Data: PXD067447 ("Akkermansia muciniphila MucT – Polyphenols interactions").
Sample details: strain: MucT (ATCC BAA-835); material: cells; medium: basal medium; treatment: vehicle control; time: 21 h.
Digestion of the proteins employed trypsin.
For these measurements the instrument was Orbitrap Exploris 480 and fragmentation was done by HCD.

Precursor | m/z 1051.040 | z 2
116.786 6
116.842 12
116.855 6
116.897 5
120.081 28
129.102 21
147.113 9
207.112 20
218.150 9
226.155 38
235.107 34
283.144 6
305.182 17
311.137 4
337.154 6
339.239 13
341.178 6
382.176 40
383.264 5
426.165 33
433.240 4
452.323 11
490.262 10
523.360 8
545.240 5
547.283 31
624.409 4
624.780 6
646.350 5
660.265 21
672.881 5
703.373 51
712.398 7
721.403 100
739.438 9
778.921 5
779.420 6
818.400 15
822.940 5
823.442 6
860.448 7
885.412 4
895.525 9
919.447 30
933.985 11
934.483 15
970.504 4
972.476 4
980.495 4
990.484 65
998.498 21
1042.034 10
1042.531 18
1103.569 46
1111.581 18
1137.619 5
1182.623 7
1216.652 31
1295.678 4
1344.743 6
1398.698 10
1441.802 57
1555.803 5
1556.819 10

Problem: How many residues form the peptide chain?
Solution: 20 amino acid residues.

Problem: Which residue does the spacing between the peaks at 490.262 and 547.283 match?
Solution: Peak-to-peak difference 57.021; matches glycine (G), residue mass 57.021.

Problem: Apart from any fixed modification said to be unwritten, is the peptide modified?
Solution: No, none.

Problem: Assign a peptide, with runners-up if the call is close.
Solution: {"SFFYDPKLIATDGVGGQSAK": "very high"}

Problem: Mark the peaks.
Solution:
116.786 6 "unassigned"
116.842 12 "unassigned"
116.855 6 "unassigned"
116.897 5 "unassigned"
120.081 28 "immonium F"
129.102 21 "y(1)-H2O"
147.113 9 "y(1)"
207.112 20 "a(2)"
218.150 9 "y(2)"
226.155 38 "internal PK"
235.107 34 "b(2)"
283.144 6 "internal FY-CO"
305.182 17 "y(3)"
311.137 4 "internal FY"
337.154 6 "unassigned"
339.239 13 "internal PKL"
341.178 6 "unassigned"
382.176 40 "b(3)"
383.264 5 "unassigned"
426.165 33 "internal FYD"
433.240 4 "y(4)"
452.323 11 "internal PKLI"
490.262 10 "y(5)"
523.360 8 "internal PKLIA"
545.240 5 "b(4)"
547.283 31 "y(6)"
624.409 4 "internal PKLIAT"
624.780 6 "unassigned"
646.350 5 "y(7)"
660.265 21 "b(5)"
672.881 5 "y(14)++"
703.373 51 "y(8)"
712.398 7 "y(15)-H2O++"
721.403 100 "y(15)++"
739.438 9 "unassigned"
778.921 5 "y(16)++"
779.420 6 "y(16)++ 13C"
818.400 15 "y(9)"
822.940 5 "unassigned"
823.442 6 "unassigned"
860.448 7 "y(17)++"
885.412 4 "b(7)"
895.525 9 "unassigned"
919.447 30 "y(10)"
933.985 11 "y(18)++"
934.483 15 "y(18)++ 13C"
970.504 4 "a(8)"
972.476 4 "y(11)-H2O"
980.495 4 "b(8)-H2O"
990.484 65 "y(11)"
998.498 21 "b(8)"
1042.034 10 "prec-H2O++"
1042.531 18 "prec-H2O++ 13C"
1103.569 46 "y(12)"
1111.581 18 "b(9)"
1137.619 5 "unassigned"
1182.623 7 "b(10)"
1216.652 31 "y(13)"
1295.678 4 "unassigned"
1344.743 6 "y(14)"
1398.698 10 "b(12)"
1441.802 57 "y(15)"
1555.803 5 "unassigned"
1556.819 10 "y(16)"

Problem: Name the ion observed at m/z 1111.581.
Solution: The peak at m/z 1111.581 is the ion b(9), which here means the first 9 residues (SFFYDPKLI), charge 1+.

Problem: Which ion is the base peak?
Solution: It is y(15)++ at m/z 721.403: the last 15 residues (PKLIATDGVGGQSAK), charge 2+.

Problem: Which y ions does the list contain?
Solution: y1, y2, y3, y4, y5, y6, y7, y8, y9, y10, y11, y12, y13, y14, y15, y16, y17 and y18.